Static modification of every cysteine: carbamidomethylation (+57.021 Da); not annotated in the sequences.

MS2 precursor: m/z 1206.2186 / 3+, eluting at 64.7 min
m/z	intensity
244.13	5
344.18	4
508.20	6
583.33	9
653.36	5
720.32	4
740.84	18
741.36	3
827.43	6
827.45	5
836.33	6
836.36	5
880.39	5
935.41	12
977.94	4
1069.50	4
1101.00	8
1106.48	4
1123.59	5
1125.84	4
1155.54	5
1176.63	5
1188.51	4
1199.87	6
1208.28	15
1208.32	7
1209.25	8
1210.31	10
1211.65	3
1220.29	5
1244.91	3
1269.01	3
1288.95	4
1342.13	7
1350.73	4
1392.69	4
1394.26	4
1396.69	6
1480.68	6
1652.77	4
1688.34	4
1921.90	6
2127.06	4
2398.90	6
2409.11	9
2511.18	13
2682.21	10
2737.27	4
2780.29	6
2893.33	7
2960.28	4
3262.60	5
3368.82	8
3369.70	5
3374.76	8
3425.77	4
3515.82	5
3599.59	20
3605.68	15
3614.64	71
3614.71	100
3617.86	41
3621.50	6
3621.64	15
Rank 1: DTYQQAEVGNPLTFVEESQPGDLAFFENEEGR [0.60]
Precursor neutral mass: 3615.634 Da
Identified fragments: 508.20 b4; 740.84 y13^2; 836.33 b7; 880.39 y7; 935.41 b8; 1106.48 b10; 1480.68 y13; 1921.90 b17; 2511.18 y22; 2682.21 y24; 2737.27 b25; 2893.33 y26-17

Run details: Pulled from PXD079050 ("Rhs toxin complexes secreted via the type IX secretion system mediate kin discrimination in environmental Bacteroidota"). Source organism: Chryseobacterium nematophagum. The sample: material: culture supernatant (secreted proteins); time: overnight culture; extract: TCA precipitation. Proteolysis: trypsin. The experiment used timsTOF HT as its mass spectrometer.